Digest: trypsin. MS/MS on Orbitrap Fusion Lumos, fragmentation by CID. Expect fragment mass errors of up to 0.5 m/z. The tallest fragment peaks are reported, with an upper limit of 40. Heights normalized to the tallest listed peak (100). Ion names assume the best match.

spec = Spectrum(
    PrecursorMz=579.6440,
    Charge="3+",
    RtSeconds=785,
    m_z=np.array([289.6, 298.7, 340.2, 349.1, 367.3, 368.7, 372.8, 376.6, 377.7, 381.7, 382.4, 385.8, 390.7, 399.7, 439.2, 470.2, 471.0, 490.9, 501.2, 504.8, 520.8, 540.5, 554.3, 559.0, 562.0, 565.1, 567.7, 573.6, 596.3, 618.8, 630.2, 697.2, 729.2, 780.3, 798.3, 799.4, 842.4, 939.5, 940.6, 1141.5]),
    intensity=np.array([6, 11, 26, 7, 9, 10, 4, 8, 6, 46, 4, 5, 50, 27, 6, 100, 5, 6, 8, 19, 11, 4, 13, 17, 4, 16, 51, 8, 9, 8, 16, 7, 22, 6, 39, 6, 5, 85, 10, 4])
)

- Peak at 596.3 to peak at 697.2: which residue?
  Between the peaks lies a gap of 100.9, matching threonine (T), for which the residue mass is 101.0.

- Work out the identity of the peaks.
  501.2: y3 +YYR, 630.2: y4 +E, 729.2: y5 +V, 842.4: y6 +L, 939.5: y7 +P, 470.2: y7^2, 520.8: y8^2 +T, 1141.5: y9 +T, 596.3: b3 +(+229.16)-HTQ, 298.7: b3^2, 697.2: b4 +T, 349.1: b4^2, 798.3: b5 +T, 399.7: b5^2, 504.8: b7^2 +PL, 554.3: b8^2 +V, 618.8: b9^2 +E, 340.2: b4-H2O^2, 780.3: b5-H2O, 439.2: b6-H2O^2, 573.6: p-H2O^3, 799.4: b5 isotope, 940.6: y7 isotope

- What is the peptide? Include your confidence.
  (+229.16)-HTQTTPLVEYYR
Certainty: 99%

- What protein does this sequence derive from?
  Adenylate kinase 2, mitochondrial (Ak2, Q9WTP6), residues 191 to 202.

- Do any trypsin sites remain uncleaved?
  No site was missed.

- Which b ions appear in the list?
  b3, b4, b5, b7, b8 and b9.

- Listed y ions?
  y3, y4, y5, y6, y7, y8 and y9.